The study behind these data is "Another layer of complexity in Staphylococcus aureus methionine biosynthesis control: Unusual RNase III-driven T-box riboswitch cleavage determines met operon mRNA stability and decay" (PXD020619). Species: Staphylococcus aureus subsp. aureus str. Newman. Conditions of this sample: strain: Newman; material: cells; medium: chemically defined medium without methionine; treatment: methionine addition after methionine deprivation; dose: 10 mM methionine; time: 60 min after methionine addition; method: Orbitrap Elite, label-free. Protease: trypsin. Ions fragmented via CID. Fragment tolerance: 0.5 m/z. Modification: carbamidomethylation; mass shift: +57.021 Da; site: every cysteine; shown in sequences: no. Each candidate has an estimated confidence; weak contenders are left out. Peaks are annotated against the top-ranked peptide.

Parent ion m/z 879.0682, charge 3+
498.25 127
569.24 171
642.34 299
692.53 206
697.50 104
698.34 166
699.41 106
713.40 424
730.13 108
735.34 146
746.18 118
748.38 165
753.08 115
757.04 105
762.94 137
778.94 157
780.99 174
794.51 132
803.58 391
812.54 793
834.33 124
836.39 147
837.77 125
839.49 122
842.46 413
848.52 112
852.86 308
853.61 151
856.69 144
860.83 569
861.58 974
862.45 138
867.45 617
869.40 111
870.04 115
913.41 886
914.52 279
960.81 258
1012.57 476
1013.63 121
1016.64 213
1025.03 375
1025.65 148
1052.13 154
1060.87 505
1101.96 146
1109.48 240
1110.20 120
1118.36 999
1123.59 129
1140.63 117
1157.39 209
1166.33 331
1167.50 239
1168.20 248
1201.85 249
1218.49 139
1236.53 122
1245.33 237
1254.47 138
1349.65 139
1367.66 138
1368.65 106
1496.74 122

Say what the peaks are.
* 642.34 = y6
* 713.40 = y7 +A
* 842.46 = y8 +E
* 913.41 = y9 +A
* 1012.57 = y10 +V
* 1140.63 = y11 +Q
* 860.83 = y16^2+
* 960.81 = y18^2+ +AQ
* 1025.03 = y19^2+ +E
* 1060.87 = y20^2+ +A
* 1118.36 = y21^2+ +D
* 836.39 = y24^3+ +ATV
* 1367.66 = b13
* 748.38 = b14^2+ +Q
* 812.54 = b15^2+ +Q
* 1101.96 = b21^2+
* 1166.33 = b22^2+ +E
* 1201.85 = b23^2+ +A
* 1123.59 = y11-NH3
* 498.25 = b5-H2O
* 569.24 = b6-H2O
* 698.34 = b7-H2O
* 803.58 = b15-H2O^2+
* 852.86 = b16-H2O^2+
* 1245.33 = b24^2+ or y24-NH3^2+
* 914.52 = y9 13C
* 1013.63 = y10 13C
* 1368.65 = b13 13C

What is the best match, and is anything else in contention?
EATVDAEAQHDAEQQVAEAHAEASK, probability 99%

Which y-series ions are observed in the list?
y6, y7, y8, y9, y10, y11, y16, y18, y19, y20, y21 and y24.

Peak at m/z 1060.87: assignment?
It is y20^2+ at m/z 1060.87: the last 20 residues (AEAQHDAEQQVAEAHAEASK), charge 2+.

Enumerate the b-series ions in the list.
b13, b14, b15, b21, b22 and b23.